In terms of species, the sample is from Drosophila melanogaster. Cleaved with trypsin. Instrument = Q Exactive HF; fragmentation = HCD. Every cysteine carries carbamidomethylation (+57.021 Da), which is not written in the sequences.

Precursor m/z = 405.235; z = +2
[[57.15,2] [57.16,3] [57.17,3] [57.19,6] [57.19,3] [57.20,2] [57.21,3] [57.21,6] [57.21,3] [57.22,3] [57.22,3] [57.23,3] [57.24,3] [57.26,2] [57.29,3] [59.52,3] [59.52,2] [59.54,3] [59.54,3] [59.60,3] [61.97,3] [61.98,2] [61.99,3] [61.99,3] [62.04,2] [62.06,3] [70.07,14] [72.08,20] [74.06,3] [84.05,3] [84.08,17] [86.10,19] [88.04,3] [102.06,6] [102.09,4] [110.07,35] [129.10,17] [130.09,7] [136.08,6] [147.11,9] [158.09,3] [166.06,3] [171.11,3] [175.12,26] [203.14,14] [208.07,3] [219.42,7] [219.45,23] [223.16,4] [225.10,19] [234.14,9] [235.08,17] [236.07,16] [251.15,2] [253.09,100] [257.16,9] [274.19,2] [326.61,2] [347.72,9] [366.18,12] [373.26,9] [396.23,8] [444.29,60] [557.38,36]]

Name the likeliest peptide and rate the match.
DHIAVVR [almost certain, 99%]

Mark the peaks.
72.08	imm(V)
86.10	imm(L/I)
88.04	a1
110.07	imm(H)
158.09	y1-NH3
171.11	AV internal
175.12	y1
223.16	HI-CO internal
225.10	a2
235.08	b2-H2O
251.15	HI internal
253.09	b2
257.16	y2-NH3
274.19	y2
347.72	y6²⁺
366.18	b3
373.26	y3
396.23	p-H2O²⁺
444.29	y4
557.38	y5

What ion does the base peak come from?
m/z 253.09: b2, the first 2 residues (DH), charge 1+.

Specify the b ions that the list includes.
b2 and b3.

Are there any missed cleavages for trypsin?
None.

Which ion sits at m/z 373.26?
mz=373.26; ion=y3; description=the last 3 residues (VVR), charge 1+